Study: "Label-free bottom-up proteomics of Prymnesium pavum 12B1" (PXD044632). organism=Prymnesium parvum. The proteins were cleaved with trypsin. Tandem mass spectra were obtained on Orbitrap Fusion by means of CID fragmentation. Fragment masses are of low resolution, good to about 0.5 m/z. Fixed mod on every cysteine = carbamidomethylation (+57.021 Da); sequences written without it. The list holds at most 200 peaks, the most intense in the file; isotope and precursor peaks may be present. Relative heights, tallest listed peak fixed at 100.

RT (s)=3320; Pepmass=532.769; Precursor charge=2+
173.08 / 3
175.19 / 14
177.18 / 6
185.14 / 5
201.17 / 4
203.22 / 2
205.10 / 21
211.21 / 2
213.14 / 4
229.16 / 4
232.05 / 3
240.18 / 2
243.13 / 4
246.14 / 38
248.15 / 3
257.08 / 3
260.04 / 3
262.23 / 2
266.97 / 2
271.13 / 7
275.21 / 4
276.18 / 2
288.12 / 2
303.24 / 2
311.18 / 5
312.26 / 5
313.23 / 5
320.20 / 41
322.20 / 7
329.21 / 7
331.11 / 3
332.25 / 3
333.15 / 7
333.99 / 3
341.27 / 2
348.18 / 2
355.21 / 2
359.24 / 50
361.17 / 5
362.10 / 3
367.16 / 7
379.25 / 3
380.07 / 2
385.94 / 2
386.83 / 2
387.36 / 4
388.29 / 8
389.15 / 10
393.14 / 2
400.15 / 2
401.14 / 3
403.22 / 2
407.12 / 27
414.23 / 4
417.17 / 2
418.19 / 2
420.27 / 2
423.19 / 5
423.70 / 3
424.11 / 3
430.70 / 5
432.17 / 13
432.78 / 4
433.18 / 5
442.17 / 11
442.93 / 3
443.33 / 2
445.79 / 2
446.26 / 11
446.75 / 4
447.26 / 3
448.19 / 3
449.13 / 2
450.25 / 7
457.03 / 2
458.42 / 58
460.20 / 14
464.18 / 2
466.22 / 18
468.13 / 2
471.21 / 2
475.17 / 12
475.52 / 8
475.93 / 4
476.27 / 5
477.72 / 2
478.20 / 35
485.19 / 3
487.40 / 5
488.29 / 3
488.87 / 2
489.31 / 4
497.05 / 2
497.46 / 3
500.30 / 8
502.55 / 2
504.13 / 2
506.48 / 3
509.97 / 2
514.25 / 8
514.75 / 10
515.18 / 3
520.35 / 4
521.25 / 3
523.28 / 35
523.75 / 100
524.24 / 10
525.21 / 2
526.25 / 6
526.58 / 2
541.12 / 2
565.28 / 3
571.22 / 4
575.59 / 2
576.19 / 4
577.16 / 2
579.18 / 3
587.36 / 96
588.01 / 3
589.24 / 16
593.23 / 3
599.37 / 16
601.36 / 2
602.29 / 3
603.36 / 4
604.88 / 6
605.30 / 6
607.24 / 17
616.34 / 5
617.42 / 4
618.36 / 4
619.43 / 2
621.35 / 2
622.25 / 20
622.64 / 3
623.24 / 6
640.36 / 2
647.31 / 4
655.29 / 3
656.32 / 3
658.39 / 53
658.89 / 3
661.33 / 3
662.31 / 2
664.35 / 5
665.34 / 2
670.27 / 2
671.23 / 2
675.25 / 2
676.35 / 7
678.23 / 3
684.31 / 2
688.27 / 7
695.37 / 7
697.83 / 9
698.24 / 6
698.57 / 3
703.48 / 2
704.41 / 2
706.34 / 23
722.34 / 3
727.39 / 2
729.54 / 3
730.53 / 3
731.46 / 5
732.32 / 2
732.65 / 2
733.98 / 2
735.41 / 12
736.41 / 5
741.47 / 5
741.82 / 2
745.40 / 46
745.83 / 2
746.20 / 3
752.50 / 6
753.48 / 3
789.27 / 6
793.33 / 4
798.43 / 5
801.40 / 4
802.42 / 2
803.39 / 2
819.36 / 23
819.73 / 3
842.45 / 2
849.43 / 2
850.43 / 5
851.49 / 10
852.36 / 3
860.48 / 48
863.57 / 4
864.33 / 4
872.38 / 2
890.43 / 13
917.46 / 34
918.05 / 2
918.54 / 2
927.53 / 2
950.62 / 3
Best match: FGDSAEVLAR (confident)
Modifications: none; Formula: C46H73N13O16; Calculated mass: 1063.5298 Da; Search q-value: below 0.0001; Protein match: EF-hand domain-containing protein (AB1Y20_007159, A0AB34ITZ8); Residues: 208-217; Observed mass: 1063.523 Da
Fragment matches: y1 at 175.19, y2 at 246.14, y3 at 359.24, y4 at 458.42, y5 at 587.36, y6 at 658.39, y7 at 745.40, y8 at 860.48, y9 at 917.46, b2 at 205.10, b3 at 320.20, b4 at 407.12, b5 at 478.20, b6 at 607.24, b7 at 706.34, b8 at 819.36, b9 at 890.43, y8-H2O at 842.45, b4-H2O at 389.15, b5-H2O at 460.20, b6-H2O at 589.24, b7-H2O at 688.27, b8-H2O at 801.40, b9-H2O at 872.38, parent-H2O(2+) at 523.75, b8-H2O 13C at 802.42